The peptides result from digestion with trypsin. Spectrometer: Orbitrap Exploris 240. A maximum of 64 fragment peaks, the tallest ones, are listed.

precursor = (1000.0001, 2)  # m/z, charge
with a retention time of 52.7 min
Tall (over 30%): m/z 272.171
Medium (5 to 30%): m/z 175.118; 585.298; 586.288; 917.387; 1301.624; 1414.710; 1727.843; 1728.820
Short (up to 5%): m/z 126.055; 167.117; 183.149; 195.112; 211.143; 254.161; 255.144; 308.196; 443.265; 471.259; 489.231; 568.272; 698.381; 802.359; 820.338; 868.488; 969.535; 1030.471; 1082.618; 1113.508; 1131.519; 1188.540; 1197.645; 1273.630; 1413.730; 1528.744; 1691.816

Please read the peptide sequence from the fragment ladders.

Neutral mass 1997.986 Da (precursor m/z 1000.0001, 2+).

The y ions, taken from the C-terminus, build up from water plus a proton (19.018):
y1 175.118: +156.100 = R
y2 272.171: +97.053 = P
y? 585.298: +313.127 = unidentified residues
y? 698.381: +113.083 = L/I
y? 868.488: +170.107 = maybe A + V, or G + L/I; order not shown
y? 969.535: +101.047 = T
y? 1082.618: +113.083 = L/I
y? 1197.645: +115.027 = D
y? 1413.730: +216.085 = maybe D + T, or E + S; order not shown
y? 1528.744: +115.014 = D
y? 1691.816: +163.072 = Y
Remainder from the last y ion to MH+: 307.18 = unidentified residues

Stepping through the b ions from the N-terminus, beginning from a proton (1.007):
b2 195.112: +194.105 = tentatively P + P
b3 308.196: +113.084 = L/I
b4 471.259: +163.063 = Y
b5 586.288: +115.029 = D
b7 802.359: +216.071 = maybe D + T, or E + S; order not shown
b8 917.387: +115.028 = D
b9 1030.471: +113.084 = L/I
b10 1131.519: +101.048 = T
b11 1188.540: +57.021 = G
b12 1301.624: +113.084 = L/I
b13 1414.710: +113.086 = L/I
b? 1727.843: +313.133 = unidentified residues
Delta (MH+ - H2O - last b): 253.14 = maybe P + R; order not shown

Combined: (194.105 Da)LYD(216.071 Da)DLTGLL(313.133 Da)PR. These steps give only the mass of each gap. L is written for L/I.

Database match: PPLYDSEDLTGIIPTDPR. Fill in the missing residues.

Gap 194.105 -> PP (194.106)
Gap 216.071 -> SE (216.075)
Gap 313.133 -> PTD (313.127)
The peptide's calculated mass is 1997.995 Da.

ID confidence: 99%
Explained peaks:
175.12 → y1
272.17 → y2
585.30 → y5
698.38 → y6
868.49 → y8
969.54 → y9
1082.62 → y10
1197.65 → y11
1413.73 → y13
1528.74 → y14
1691.82 → y15
195.11 → b2
308.20 → b3
471.26 → b4
586.29 → b5
802.36 → b7
917.39 → b8
1030.47 → b9
1131.52 → b10
1188.54 → b11
1301.62 → b12
1414.71 → b13
1727.84 → b16
254.16 → y2-18
255.14 → y2-17
568.27 → b5-18
1113.51 → b10-18
167.12 → a2
443.27 → a4
1273.63 → a12
183.15 → int(PL-28)
211.14 → int(PL)
489.23 → int(PLYD)